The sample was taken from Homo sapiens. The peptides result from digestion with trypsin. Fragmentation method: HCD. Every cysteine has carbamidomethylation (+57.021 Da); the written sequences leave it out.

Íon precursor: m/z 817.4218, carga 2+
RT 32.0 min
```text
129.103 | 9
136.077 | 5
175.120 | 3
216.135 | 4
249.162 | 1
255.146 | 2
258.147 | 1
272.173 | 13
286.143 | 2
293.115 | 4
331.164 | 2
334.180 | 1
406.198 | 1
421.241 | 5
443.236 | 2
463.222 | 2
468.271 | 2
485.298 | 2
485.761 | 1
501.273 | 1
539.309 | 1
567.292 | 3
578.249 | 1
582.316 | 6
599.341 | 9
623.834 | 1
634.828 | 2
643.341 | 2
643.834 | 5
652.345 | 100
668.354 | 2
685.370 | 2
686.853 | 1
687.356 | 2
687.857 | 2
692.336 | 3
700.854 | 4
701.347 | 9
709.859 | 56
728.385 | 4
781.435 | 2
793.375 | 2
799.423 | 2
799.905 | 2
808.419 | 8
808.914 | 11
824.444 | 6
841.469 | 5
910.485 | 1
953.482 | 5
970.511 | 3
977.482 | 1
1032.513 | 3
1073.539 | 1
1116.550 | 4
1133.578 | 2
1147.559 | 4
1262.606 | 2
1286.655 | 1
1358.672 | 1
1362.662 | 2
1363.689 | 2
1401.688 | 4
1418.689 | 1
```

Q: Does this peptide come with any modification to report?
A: Yes. On the peptide: deamidation on N3.

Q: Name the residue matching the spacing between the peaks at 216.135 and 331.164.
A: The gap comes to 115.029. The residue that fits is asparagine (N) with deamidation, residue mass 115.027.

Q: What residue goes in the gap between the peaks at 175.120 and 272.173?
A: Observed 97.053, residue mass 97.053, matched to proline (P).

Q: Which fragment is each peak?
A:
y1: 175.120
y2: 272.173
y4: 485.298
y5: 599.341
y6: 728.385
y7: 841.469
y7^2: 421.241
y8: 970.511
y8^2: 485.761
y9: 1133.578
y9^2: 567.292
y10^2: 623.834
y11^2: 652.345
y12^2: 709.859
b2: 216.135
b3: 331.164
b5: 501.273
b7: 793.375
b12: 1362.662
y2-NH3: 255.146
y4-NH3: 468.271
y5-NH3: 582.316
y7-NH3: 824.444
y8-NH3: 953.482
y9-NH3: 1116.550
y11-NH3: 1286.655
y11-H2O^2: 643.341
y11-NH3^2: 643.834
y12-NH3: 1401.688
y12-H2O^2: 700.854
y12-NH3^2: 701.347
precursor-H2O^2: 808.419
precursor-NH3^2: 808.914
int(N[Deamidated]GL): 286.143
int(YE): 293.115
int(GLY): 334.180
int(LYE): 406.198
int(GLYE): 463.222
imm(Y): 136.077

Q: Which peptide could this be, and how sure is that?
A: SKN[Deamidated]GLYEIENGRPR (99%)